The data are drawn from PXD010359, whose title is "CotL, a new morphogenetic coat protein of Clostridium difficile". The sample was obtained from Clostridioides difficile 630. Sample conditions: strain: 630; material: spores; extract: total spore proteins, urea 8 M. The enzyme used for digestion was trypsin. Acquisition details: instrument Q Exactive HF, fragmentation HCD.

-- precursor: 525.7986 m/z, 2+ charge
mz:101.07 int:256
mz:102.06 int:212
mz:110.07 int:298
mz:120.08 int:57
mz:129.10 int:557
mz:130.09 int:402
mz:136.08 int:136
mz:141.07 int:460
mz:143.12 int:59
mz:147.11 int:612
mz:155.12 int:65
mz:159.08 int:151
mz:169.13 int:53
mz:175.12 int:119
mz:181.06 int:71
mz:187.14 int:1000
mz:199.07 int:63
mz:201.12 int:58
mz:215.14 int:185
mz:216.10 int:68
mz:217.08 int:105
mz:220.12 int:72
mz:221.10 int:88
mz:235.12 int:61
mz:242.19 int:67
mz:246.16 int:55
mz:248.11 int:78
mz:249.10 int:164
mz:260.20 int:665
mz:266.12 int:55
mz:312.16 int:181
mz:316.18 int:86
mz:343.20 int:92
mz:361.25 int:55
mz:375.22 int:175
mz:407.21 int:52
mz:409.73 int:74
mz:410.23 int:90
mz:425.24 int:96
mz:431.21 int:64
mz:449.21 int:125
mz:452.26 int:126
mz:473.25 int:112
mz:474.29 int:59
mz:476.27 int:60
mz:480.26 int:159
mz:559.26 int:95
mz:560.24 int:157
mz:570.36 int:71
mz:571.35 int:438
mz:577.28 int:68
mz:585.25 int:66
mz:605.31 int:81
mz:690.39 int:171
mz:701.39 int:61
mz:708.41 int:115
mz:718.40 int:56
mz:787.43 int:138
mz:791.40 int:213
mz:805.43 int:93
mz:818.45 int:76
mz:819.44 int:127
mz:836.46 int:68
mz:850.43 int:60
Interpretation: TIQHPVN[Deamidated]IK
Probability correct: 0.99
Mods: deamidation on N7 | Calculated mass: 1049.5869 Da | Species: Clostridioides difficile | Observed mass: 1049.583 Da
Fragment annotation: imm. Q at 101.07, imm. H at 110.07, y1-H2O+ at 129.10, y1-NH3+ at 130.09, y1+ at 147.11, a2+ at 187.14, b2+ at 215.14, internal HP at 235.12, y2-H2O+ at 242.19, y2+ at 260.20, internal QH at 266.12, internal PVN[Deamidated] at 312.16, b3+ at 343.20, y3+ at 375.22, y7-NH3++ at 410.23, internal PVN[Deamidated]I at 425.24, internal HPVN[Deamidated] at 449.21, a4+ at 452.26, y4+ at 474.29, b4+ at 480.26, y5+ at 571.35, y6+ at 708.41, b7+ at 791.40, y7-NH3+ at 819.44, y7+ at 836.46